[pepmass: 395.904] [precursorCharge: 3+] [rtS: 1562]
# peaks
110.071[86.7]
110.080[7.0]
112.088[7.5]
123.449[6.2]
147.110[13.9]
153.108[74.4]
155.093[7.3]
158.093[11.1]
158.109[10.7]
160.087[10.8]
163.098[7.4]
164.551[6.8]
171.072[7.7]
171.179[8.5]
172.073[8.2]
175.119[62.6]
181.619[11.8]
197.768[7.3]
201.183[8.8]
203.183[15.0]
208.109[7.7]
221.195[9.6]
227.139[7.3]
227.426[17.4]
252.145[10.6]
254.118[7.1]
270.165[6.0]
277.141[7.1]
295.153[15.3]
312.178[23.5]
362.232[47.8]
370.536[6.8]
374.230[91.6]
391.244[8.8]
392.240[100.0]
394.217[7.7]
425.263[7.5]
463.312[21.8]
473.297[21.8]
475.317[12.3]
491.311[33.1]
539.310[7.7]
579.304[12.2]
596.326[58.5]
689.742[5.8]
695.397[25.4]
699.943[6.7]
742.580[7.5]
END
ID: [iTRAQ8plex]-SVVGNLHR
Reliability: almost certain, 99%
Not ruled out: n/a
Calculated mass: 1184.6933 Da
Bond coverage: 7 of 7
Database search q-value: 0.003
Observed mass: 1184.690 Da
Order not shown by the fragments: none
What each peak is: {"immonium H": 110.071, "immonium R-NH3": 112.088, "y1-NH3": 158.093, "internal-GN": 172.073, "y1": 175.119, "y2-NH3": 295.153, "y2": 312.178, "b1": 392.240, "y3": 425.263, "a2": 463.312, "b2-H2O": 473.297, "b2": 491.311, "y4": 539.310, "y5-NH3": 579.304, "y5": 596.326, "y6": 695.397}

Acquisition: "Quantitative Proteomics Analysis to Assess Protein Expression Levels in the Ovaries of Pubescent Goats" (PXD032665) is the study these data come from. Derived from Capra hircus. Sample conditions: strain: Anhui white goat; material: ovary; itraq mix: prepubertal and pubertal ovaries. The digest was prepared with trypsin. Acquisition was done on Q Exactive HF.